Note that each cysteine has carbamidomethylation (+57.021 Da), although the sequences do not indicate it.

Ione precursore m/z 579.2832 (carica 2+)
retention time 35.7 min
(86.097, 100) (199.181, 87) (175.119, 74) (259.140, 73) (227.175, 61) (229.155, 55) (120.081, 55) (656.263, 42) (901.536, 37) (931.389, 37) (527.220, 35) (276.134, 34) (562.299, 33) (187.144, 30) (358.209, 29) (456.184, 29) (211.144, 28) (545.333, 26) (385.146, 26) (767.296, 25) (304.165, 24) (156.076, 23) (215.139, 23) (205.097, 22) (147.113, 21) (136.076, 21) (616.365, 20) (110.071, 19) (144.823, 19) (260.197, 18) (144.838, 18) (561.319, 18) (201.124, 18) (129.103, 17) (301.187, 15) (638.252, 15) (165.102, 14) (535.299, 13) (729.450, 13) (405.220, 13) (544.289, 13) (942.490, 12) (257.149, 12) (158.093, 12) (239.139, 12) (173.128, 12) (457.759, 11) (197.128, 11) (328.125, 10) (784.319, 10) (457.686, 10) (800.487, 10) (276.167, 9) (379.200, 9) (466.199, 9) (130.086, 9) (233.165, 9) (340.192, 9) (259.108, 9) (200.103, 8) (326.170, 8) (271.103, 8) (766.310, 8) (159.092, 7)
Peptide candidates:
1. LLFQEAAGGDH (firm, 99%)
Mods: none; Calculated monoisotopic mass: 1156.5513 Da; Share of listed intensity explained: 43%; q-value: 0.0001; Source protein: UMP-CMP kinase (PSYICH_LOCUS1591, A0A9P0CG13); Protein positions: 206-216; Measured neutral mass: 1156.552 Da; Order not shown by the fragments: none
Ions assigned: L/I immonium = 86.097 | a2 = 199.181 | b2 = 227.175 | F immonium = 120.081 | y7 = 656.263 | y9 = 931.389 | y6 = 527.220 | internal-FQ = 276.134 | y5 = 456.184 | y4 = 385.146 | y8-NH3 = 767.296 | y1 = 156.076 | H immonium = 110.071 | y7-H2O = 638.252 | y3 = 328.125 | y8 = 784.319 | y9-NH3++ = 457.686 | y9++ = 466.199 | internal-AAG = 200.103 | y2 = 271.103 | y8-H2O = 766.310

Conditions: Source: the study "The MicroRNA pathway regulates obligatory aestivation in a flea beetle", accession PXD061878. Species sampled: Psylliodes chrysocephalus. The sample: material: whole body, adult females (pool of 4). Proteins were cut into peptides with trypsin. These are HCD spectra acquired on Q Exactive.